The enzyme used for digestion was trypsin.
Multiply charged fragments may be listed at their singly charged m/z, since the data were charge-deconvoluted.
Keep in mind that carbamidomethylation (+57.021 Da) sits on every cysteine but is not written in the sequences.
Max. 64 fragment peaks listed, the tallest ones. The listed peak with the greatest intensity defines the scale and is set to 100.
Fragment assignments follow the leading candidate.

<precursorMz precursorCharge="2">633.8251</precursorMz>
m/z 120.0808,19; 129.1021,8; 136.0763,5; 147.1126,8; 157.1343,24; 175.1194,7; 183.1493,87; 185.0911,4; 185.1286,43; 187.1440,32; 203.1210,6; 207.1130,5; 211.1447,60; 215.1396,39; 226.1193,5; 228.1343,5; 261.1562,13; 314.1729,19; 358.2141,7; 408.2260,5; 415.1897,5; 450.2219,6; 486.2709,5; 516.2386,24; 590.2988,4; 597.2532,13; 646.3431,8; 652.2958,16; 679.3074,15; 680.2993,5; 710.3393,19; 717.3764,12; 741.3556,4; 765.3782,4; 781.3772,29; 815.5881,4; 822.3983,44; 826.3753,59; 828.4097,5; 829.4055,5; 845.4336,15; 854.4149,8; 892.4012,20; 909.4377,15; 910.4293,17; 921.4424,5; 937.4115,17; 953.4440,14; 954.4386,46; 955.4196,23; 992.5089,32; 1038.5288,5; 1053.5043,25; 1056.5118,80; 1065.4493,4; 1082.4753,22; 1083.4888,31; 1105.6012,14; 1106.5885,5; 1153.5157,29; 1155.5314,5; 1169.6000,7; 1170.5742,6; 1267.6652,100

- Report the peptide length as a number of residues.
  11 amino acid residues.

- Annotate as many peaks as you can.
  y1 +K = 147.1126; y4 +TSD = 450.2219; y5 +M(+15.99) = 597.2532; y6 +L = 710.3393; y7 +A = 781.3772; y8 +Q = 909.4377; y9 +F = 1056.5118; y10 +L = 1169.6000; b2 +PL = 211.1447; b3 +F = 358.2141; b4 +Q = 486.2709; y1-H2O = 129.1021; y6-CH4SO = 646.3431; y7-CH4SO = 717.3764; y8-CH4SO = 845.4336; y8-NH3 = 892.4012; y9-CH4SO = 992.5089; a2 = 183.1493; Imm-F = 120.0808

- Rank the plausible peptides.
    PLFQALM(+15.99)TSDK (99%)

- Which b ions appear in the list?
  b2, b3 and b4.

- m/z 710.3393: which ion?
  The ion y6 gives the peak at m/z 710.3393; it corresponds to the last 6 residues (LMTSDK), charge 1+.

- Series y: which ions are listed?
  y1, y4, y5, y6, y7, y8, y9 and y10.

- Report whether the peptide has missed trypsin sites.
  None were missed.